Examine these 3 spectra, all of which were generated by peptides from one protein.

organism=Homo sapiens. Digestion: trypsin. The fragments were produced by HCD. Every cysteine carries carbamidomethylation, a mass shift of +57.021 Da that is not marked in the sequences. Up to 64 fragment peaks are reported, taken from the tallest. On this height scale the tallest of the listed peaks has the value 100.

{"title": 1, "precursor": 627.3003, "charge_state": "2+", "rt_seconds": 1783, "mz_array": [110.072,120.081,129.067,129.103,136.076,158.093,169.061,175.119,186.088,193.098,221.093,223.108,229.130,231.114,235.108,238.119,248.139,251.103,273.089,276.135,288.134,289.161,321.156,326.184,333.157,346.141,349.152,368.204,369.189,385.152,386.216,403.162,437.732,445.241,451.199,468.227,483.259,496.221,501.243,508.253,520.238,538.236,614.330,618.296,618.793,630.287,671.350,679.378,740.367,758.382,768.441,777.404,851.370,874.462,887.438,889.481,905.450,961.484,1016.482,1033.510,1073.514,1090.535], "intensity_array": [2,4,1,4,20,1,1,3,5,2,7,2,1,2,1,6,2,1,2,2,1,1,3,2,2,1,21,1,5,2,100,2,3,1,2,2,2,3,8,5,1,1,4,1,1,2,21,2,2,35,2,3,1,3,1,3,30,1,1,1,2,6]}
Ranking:
1. YGQFSGLN[Deamidated]PGGR: very strong
Assigned peaks: 175.119: y1, 289.161: y3, 386.216: y4, 501.243: y5, 614.330: y6, 671.350: y7, 758.382: y8, 905.450: y9, 1033.510: y10, 1090.535: y11, 221.093: b2, 349.152: b3, 496.221: b4, 158.093: y1-NH3, 368.204: y4-H2O, 369.189: y4-NH3, 740.367: y8-H2O, 887.438: y9-H2O, 1016.482: y10-NH3, 508.253: y10-H2O++, 1073.514: y11-NH3, 193.098: a2, 321.156: a3, 468.227: a4, 618.296: parent-H2O++, 618.793: parent-NH3++, 186.088: int GQ, 235.108: int FS, 248.139: int QF-CO, 276.135: int QF, 333.157: int GQF, 120.081: Imm-F, 136.076: Imm-Y

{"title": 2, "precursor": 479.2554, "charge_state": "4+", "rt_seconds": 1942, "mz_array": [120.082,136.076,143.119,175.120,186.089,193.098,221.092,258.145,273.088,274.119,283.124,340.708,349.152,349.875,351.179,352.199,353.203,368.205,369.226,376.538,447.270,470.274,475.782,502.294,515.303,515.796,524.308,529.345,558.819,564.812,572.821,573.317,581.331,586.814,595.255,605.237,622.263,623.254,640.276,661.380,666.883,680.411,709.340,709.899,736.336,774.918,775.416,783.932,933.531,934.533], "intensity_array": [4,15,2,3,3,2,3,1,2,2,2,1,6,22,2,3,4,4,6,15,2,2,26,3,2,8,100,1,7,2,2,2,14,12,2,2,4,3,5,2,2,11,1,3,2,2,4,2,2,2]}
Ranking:
1. YGQFSGLNPGGRPITPPR: very strong
Assigned peaks: 175.120: y1, 369.226: y3, 470.274: y4, 680.411: y6, 340.708: y6++, 447.270: y8++, 475.782: y9++, 524.308: y10++, 349.875: y10+++, 581.331: y11++, 709.899: y14++, 221.092: b2, 349.152: b3, 640.276: b6, 352.199: y3-NH3, 933.531: y9-NH3, 515.303: y10-H2O++, 515.796: y10-NH3++, 572.821: y11-NH3++, 774.918: y15-NH3++, 622.263: b6-H2O, 623.254: b6-NH3, 736.336: b7-NH3, 193.098: a2, 186.089: int GQ, 258.145: int SGL, 368.205: int PGGR, 120.082: Imm-F, 136.076: Imm-Y, 573.317: y11-NH3++ isotope, 934.533: y9-NH3 isotope

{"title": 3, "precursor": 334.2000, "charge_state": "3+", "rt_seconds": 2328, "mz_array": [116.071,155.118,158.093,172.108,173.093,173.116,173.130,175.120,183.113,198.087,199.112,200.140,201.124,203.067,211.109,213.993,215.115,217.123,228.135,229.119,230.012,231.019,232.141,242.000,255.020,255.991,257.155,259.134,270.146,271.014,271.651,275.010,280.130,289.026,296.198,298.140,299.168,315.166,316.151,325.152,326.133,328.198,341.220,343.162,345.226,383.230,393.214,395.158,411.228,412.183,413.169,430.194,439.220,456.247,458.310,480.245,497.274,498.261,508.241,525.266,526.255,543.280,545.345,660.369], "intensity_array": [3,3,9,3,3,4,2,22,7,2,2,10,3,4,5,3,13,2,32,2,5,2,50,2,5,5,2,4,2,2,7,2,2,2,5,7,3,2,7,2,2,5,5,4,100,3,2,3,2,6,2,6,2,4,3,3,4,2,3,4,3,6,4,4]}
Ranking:
1. LNLDSIIGR: very strong
Assigned peaks: 175.120: y1, 232.141: y2, 345.226: y3, 173.116: y3++, 458.310: y4, 545.345: y5, 660.369: y6, 228.135: b2, 341.220: b3, 456.247: b4, 543.280: b5, 158.093: y1-NH3, 215.115: y2-NH3, 211.109: b2-NH3, 439.220: b4-NH3, 525.266: b5-H2O, 526.255: b5-NH3, 200.140: a2, 328.198: parent-H2O+++, 173.130: int SI-CO, 183.113: int SI-H2O, 201.124: int SI, 203.067: int DS, 229.119: int LD, 298.140: int LDS-H2O, 316.151: int LDS, 343.162: int NLD, 430.194: int NLDS

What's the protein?
Serine/threonine-protein phosphatase PP1-alpha catalytic subunit (PPP1CA, P62136).

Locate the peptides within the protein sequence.
LNLDSIIGR (7-15), YGQFSGLNPGGR (306-317), YGQFSGLNPGGRPITPPR (306-323).

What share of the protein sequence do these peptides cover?
Out of 330 residues, 27; that is 8%.